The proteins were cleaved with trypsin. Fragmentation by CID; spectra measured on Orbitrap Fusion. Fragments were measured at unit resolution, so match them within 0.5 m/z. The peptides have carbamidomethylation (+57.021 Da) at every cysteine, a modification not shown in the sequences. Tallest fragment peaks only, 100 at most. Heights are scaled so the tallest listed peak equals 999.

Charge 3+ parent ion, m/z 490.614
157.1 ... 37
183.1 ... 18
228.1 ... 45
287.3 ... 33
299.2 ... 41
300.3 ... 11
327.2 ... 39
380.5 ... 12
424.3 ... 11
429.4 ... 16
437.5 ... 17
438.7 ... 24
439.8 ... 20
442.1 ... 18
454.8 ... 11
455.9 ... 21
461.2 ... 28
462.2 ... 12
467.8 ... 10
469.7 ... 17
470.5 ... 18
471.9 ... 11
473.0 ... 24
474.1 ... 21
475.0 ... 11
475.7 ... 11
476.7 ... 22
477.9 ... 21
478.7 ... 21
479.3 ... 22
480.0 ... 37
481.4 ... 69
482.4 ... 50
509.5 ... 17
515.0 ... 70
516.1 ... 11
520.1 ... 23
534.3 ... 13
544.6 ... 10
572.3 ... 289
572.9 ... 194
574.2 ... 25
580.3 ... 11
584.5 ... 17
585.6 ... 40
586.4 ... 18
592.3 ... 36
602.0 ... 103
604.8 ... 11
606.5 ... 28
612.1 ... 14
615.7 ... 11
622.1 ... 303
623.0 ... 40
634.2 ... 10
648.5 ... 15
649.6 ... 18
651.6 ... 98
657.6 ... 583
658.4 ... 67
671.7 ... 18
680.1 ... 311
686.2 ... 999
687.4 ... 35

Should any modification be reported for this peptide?
No, nothing to report.

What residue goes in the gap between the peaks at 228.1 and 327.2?
Gap of 99.1 observed, consistent with residue mass 99.1 for valine (V).

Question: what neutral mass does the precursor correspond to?
1468.820 Da [(m/z − 1.00728) × 3].

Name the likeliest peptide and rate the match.
VGAVDAVVADERLR - very high

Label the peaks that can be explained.
y(8)^2+ 479.3
y(9)^2+ 515.0
y(10)^2+ 572.3
y(11)^2+ 622.1
y(12)^2+ 657.6
y(13)^2+ 686.2
b(3) 228.1
b(4) 327.2

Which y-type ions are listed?
y8, y9, y10, y11, y12 and y13.

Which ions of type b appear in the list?
b3 and b4.